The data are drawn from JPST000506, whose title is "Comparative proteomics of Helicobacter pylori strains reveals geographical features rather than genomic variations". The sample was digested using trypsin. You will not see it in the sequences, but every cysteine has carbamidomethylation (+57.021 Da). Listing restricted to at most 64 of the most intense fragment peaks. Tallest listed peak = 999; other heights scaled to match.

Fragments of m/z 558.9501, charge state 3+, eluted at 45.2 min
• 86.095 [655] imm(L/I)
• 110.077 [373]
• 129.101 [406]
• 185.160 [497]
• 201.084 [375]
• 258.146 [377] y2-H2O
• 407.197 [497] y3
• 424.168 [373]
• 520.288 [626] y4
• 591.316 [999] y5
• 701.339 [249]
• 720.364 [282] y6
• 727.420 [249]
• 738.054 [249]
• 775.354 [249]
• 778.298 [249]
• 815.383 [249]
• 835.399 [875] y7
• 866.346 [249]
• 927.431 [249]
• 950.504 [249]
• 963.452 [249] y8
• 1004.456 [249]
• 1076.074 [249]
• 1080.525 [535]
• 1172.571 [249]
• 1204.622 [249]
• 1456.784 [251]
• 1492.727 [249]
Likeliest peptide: LVEAVAEQDEALMEK - 90%
Modifications: none
Precursor error: +6.1 ppm
Share of listed intensity explained: 42%
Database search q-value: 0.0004
Protein match: Elongation factor G (fusA, P56002)
Protein's organism: Helicobacter pylori
Precursor neutral mass: 1673.828 Da
Order taken from the database: L1-E7, M13-K15